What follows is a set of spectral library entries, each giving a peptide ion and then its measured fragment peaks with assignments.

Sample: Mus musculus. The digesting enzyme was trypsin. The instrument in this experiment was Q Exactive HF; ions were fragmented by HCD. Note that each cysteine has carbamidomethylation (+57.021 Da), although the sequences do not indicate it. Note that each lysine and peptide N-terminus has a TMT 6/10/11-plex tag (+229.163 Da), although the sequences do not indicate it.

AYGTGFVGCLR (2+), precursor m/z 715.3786
120.081 / 36 imm F; 133.043 / 18 imm C(cam); 133.097 / 1; 136.076 / 12 imm Y; 156.113 / 11; 157.108 / 3 y1-H2O; 158.093 / 19 y1-NH3; 173.150 / 7;
174.124 / 2; 175.119 / 54 y1; 175.156 / 2; 176.160 / 4; 177.103 / 4 int. GF-CO; 186.153 / 8; 188.160 / 11; 188.166 / 1;
190.065 / 2 int. GC-CO; 198.087 / 3; 201.033 / 3; 205.097 / 3 int. GF; 218.060 / 19 int. GC; 226.119 / 3; 228.171 / 2; 229.101 / 1;
229.167 / 3; 230.171 / 100 whole tag; 230.177 / 10; 240.135 / 5; 246.127 / 13 int. CL-CO; 247.144 / 2 int. FV; 248.181 / 2; 261.123 / 2;
271.177 / 16 y2-NH3; 273.212 / 38 a1; 274.122 / 5 int. CL; 288.203 / 8 y2; 301.207 / 44 b1; 301.427 / 7; 304.166 / 5 int. GFV; 306.145 / 4 int. TGF;
317.128 / 9 int. VGC; 331.143 / 4 int. GCL; 335.171 / 6; 339.203 / 3; 361.151 / 3; 363.166 / 5 int. GTGF; 376.276 / 3; 431.207 / 8 y3-NH3;
434.240 / 4; 436.276 / 9 a2; 444.224 / 3; 448.234 / 4 y3; 462.235 / 3; 464.271 / 15 b2; 471.202 / 3; 480.224 / 4;
488.229 / 10 y4-NH3; 498.235 / 5; 505.255 / 9 y4; 505.318 / 3; 508.220 / 4; 521.292 / 11 b3; 526.230 / 1; 578.315 / 2;
587.297 / 6 y5-NH3; 594.345 / 6 a4; 597.302 / 3; 604.325 / 7 y5; 607.287 / 2; 622.340 / 10 b4; 635.336 / 3; 651.366 / 3 a5;
661.351 / 3 b5-H2O; 679.362 / 47 b5; 725.094 / 2; 751.391 / 3 y6; 791.388 / 1 y7-NH3; 798.436 / 27 a6; 808.415 / 9 y7; 826.431 / 43 b6;
897.502 / 4 a7; 909.463 / 4 y8; 925.499 / 8 b7; 966.484 / 14 y9; 982.522 / 10 b8; 1051.542 / 4; 1112.521 / 2 y10-NH3; 1114.549 / 4;
1129.546 / 16 y10; 1142.549 / 2 b9; 1200.581 / 7; 1228.598 / 2; 1230.595 / 2; 1254.596 / 3; 1255.594 / 3; 1257.603 / 4;
1271.621 / 16; 1272.621 / 26; 1274.629 / 21; 1275.629 / 32
Chance of being right: 0.99

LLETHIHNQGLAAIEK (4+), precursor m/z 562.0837
120.081 / 1; 132.077 / 2; 143.118 / 1; 157.134 / 14 int. LA-CO; 166.061 / 2; 173.150 / 2; 176.160 / 2; 185.129 / 4 int. LA;
188.160 / 1; 215.139 / 2; 223.155 / 1 int. HI-CO; 228.929 / 2; 230.164 / 1; 230.170 / 45 whole tag; 230.176 / 3; 234.099 / 1;
235.083 / 1; 243.109 / 7 int. NQ; 246.939 / 2; 248.181 / 6; 251.151 / 2 int. HI; 252.109 / 9 int. HN; 269.136 / 2; 280.104 / 2;
283.104 / 1; 300.130 / 5 int. NQG; 301.421 / 6; 301.432 / 5; 315.259 / 4 a1; 343.254 / 12 b1; 347.566 / 1; 362.157 / 1;
365.194 / 2 int. IHN; 375.273 / 1; 376.275 / 59 y1; 380.168 / 1 int. HNQ; 388.813 / 2; 396.897 / 2; 398.250 / 7; 402.239 / 5;
412.248 / 10 b5 2+; 420.162 / 1; 429.918 / 2; 433.573 / 1; 437.189 / 10 int. HNQG; 439.584 / 1; 453.249 / 2; 454.791 / 2;
456.338 / 8 b2; 458.256 / 6 b10 3+; 465.184 / 2; 487.308 / 14 y2-H2O; 504.318 / 1; 505.253 / 2; 505.287 / 1; 505.318 / 100 y2;
515.304 / 1; 522.279 / 5; 523.322 / 4; 530.860 / 1; 531.360 / 8; 533.246 / 2; 537.320 / 6 b7 2+; 537.821 / 7 b7 2+ M+1;
550.273 / 7; 557.387 / 1 a3; 580.344 / 5; 585.381 / 23 b3; 594.342 / 10 b8 2+; 602.853 / 4; 618.403 / 25 y3; 621.312 / 2;
644.373 / 2; 649.859 / 1 b9-NH3 2+; 658.371 / 7 b9 2+; 658.434 / 1 a4; 658.872 / 11 b9 2+ M+1; 668.416 / 6 b4-H2O; 672.885 / 1; 678.870 / 5;
686.430 / 26 b4; 686.881 / 18 b10 2+; 687.382 / 23 b10 2+ M+1; 689.439 / 9 y4; 721.414 / 1; 726.039 / 2; 729.426 / 6; 743.423 / 4 b11 2+;
743.923 / 5 b11 2+ M+1; 760.478 / 6 y5; 779.463 / 2; 795.493 / 11 a5; 805.476 / 4 b5-H2O; 823.488 / 37 b5; 832.550 / 1; 904.584 / 1;
908.579 / 2 a6; 909.577 / 5; 936.573 / 22 b6; 1992.744 / 1
Chance of being right: 0.99